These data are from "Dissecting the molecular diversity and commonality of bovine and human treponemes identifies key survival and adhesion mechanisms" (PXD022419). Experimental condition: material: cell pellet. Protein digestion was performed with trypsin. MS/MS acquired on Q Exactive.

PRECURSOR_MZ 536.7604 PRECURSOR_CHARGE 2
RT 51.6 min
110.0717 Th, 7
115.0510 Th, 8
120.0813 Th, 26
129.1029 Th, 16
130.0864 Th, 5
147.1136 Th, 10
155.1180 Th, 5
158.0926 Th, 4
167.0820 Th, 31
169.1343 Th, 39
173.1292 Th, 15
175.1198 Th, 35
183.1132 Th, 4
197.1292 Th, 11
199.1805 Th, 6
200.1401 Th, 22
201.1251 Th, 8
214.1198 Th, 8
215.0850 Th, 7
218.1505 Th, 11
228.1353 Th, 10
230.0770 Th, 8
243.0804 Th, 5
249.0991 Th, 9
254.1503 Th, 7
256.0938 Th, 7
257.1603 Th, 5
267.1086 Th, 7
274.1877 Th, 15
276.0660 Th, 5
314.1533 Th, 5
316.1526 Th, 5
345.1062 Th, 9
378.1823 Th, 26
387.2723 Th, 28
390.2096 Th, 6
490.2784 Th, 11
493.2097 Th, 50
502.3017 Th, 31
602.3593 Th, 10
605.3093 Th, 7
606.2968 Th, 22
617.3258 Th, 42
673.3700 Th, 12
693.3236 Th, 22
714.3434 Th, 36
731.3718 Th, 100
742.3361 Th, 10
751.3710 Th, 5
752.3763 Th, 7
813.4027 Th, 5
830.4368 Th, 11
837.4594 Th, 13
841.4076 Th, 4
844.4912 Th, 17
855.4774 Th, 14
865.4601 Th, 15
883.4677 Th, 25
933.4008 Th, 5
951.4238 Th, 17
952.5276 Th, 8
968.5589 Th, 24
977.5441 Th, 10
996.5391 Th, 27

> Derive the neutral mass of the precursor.
That works out to 1071.506 Da: (m/z − 1.00728) × 2.

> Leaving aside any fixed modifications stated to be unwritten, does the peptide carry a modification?
Yes, modified as follows: cyclisation to pyroglutamate on the N-terminus.

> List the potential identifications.
(pyro)-QMVNDDLVR - 99%

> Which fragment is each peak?
| m/z | ion |
|---|---|
| 175.1198 | y1 |
| 274.1877 | y2 |
| 387.2723 | y3 |
| 502.3017 | y4 |
| 617.3258 | y5 |
| 731.3718 | y6 |
| 830.4368 | y7 |
| 243.0804 | b2 |
| 158.0926 | y1-NH3 |
| 257.1603 | y2-NH3 |
| 714.3434 | y6-NH3 |
| 813.4027 | y7-NH3 |
| 215.0850 | a2 |
| 314.1533 | a3 |
| 345.1062 | int NDD |
Looks chimeric with: EHKLDFILPVGGGSSIDC(cam)AK, 4+, precursor 536.53. Ions: y1 147.1136, y2 218.1505, b2 267.1086, y3 378.1823, y4 493.2097, y5 606.2968, y6 693.3236, b7 883.4677, y10 951.4238